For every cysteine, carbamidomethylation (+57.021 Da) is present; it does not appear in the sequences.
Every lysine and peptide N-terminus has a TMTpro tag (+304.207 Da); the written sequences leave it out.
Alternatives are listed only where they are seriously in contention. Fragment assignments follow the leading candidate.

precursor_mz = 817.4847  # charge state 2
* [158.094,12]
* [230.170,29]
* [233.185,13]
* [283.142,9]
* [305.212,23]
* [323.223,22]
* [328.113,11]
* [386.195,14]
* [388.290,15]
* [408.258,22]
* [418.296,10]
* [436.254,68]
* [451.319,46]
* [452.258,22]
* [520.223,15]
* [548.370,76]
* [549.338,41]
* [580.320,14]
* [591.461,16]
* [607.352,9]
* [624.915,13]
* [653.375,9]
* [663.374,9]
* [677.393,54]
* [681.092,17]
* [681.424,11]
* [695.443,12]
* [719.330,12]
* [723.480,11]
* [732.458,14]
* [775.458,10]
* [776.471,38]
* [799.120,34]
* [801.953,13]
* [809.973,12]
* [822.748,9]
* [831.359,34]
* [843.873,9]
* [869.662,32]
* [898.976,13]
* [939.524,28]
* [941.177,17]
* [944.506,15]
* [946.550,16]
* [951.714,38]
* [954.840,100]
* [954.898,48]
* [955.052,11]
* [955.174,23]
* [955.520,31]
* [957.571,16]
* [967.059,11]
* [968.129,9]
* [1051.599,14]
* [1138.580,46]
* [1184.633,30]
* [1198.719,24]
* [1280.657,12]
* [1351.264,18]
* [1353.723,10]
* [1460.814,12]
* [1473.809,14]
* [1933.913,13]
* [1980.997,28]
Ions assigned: [(451.319, "y1"), (548.370, "y2"), (695.443, "y3"), (957.571, "y5"), (1198.719, "y7"), (436.254, "b1"), (549.338, "b2"), (677.393, "b3"), (776.471, "b4"), (939.524, "b5"), (408.258, "a1"), (305.212, "cleaved tag")]
Leading candidate: MIQVYFPK
Match probability: 0.99
Modifications: only the fixed ones
Chemical formula: C66[13C]14H126N12[15N]4O17S
Calculated mass: 1632.9559 Da
Source protein: Small ribosomal subunit protein mS22 (MRPS22, P82650)
Position in protein: 192-199
Neutral mass: 1632.955 Da

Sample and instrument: The biological source of the sample is Homo sapiens. Recorded for this sample: run type: fraction series; material: spinal cord tissue; extract: high-pH reversed-phase peptide fraction; fraction: 43. The peptides come from proteins digested with trypsin. Precursors were fragmented using HCD; instrument: Orbitrap Astral.